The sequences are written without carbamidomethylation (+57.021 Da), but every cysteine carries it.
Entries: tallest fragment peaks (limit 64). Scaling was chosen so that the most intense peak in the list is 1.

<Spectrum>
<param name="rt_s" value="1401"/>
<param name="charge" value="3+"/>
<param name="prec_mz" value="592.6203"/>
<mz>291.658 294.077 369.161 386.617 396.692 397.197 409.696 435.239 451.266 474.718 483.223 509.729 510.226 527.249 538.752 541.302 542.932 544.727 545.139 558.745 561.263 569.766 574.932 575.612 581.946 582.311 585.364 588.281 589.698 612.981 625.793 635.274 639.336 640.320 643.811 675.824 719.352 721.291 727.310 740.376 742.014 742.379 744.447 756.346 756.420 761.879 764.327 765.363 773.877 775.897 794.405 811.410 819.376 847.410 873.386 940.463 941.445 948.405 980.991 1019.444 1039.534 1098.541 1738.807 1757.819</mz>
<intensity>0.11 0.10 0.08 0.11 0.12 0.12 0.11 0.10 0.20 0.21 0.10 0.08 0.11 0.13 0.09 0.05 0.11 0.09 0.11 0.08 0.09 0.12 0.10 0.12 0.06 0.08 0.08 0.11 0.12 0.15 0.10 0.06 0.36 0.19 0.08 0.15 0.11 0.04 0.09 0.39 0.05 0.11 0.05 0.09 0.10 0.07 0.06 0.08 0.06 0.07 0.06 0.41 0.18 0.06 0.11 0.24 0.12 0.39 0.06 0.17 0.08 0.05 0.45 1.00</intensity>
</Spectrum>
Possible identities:
1. QTTPHDGVEATGMYIR 0.99
Modified residues: none | Formula: C75H118N22O26S | Matched intensity: 39% | Bond coverage: 8 of 15 | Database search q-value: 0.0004 | Protein: S5 DRBM domain-containing protein (CHLRE_09g407100v5, A0A2K3DFB5) | Protein's organism: Chlamydomonas reinhardtii | Observed mass: 1774.839 Da
Annotation: y(4)^2+ at 291.658 | b(7)^2+ at 369.161 | b(8)-H2O^2+ at 409.696 | y(3) at 451.266 | b(9)-NH3^2+ at 474.718 | b(9)^2+ at 483.223 | b(10)-H2O^2+ at 509.729 | b(10)-NH3^2+ at 510.226 | y(4) at 582.311 | y(5) at 639.336 | y(6) at 740.376 | y(14)-NH3^2+ at 765.363 | y(14)^2+ at 773.877 | y(7)-NH3 at 794.405 | y(7) at 811.410 | b(8)-NH3 at 819.376 | y(8) at 940.463 | b(9)-NH3 at 948.405 | b(10)-NH3 at 1019.444 | y(9) at 1039.534

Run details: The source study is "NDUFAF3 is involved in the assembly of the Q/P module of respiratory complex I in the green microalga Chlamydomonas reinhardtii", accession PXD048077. The biological source of the sample is Chlamydomonas reinhardtii. Purified mitochondria lysed in DDM/Triton buffer; FLAG or Protein G (anti-TYKY) immunoprecipitation; eluates reduced, alkylated, trypsin digested; nanoElute 2 on Aurora C18 column, 70 min gradient, TIMS-TOF Pro 2, DDA. The sample: material: purified mitochondria; extract: immunoprecipitation eluate. Protease used: trypsin. Measured on Q Exactive.